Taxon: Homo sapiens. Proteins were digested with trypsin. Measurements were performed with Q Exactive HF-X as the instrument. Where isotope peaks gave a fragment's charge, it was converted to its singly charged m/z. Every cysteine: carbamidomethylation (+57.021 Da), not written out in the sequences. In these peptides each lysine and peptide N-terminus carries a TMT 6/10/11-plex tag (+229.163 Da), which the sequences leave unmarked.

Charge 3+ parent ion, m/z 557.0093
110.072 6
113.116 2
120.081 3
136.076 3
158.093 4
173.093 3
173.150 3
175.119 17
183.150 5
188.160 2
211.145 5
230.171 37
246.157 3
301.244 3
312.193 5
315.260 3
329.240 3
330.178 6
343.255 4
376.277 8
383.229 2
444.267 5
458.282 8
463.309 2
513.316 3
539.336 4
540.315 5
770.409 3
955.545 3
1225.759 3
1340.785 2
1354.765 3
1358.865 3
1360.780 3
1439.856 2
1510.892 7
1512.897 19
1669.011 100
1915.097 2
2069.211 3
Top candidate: VDLSEKYK
Confidence: 90%
PTMs: only the fixed ones
Calculated mass: 1668.0067 Da
Precursor error: -0.4 ppm
Backbone bonds with an ion: 4 of 7
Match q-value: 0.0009
Stretches of unproven order: L3-K6
Assigned peaks:
376.277,y1
539.336,y2
1225.759,y6
1340.785,y7
329.240,b1
444.267,b2
301.244,a1
1669.011,precursor
136.076,imm. Y
230.171,tag ion